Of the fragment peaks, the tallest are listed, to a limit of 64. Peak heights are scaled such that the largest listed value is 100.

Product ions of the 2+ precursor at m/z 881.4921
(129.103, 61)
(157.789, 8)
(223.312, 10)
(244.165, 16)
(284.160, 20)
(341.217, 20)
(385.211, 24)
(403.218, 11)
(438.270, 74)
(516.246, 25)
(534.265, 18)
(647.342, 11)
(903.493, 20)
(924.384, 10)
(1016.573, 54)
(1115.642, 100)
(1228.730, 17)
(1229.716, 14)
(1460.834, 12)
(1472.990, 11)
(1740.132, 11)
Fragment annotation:
y8: 903.493
y9: 1016.573
y10: 1115.642
y11: 1228.730
y13: 1460.834
b4: 403.218
b5: 534.265
b6: 647.342
y1-H2O: 129.103
b3-H2O: 284.160
b4-H2O: 385.211
b5-H2O: 516.246
Putative peptide: STLTMIVIEGQGEKKK [very likely, 90%]
PTMs: none | Elemental formula: C76H136N20O25S | Precursor mass error: -0.6 ppm | Share of listed intensity explained: 68% | Measured neutral mass: 1760.970 Da

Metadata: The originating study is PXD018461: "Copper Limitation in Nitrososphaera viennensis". Biological source: Nitrososphaera viennensis EN76. Recorded for this sample: strain: EN76; material: cells; treatment: copper limitation (TETA chelator); time: 13 days; extract: TRIzol protein extract. The digest was prepared with trypsin. The spectra were recorded on Q Exactive Plus. Where isotope peaks gave a fragment's charge, it was converted to its singly charged m/z.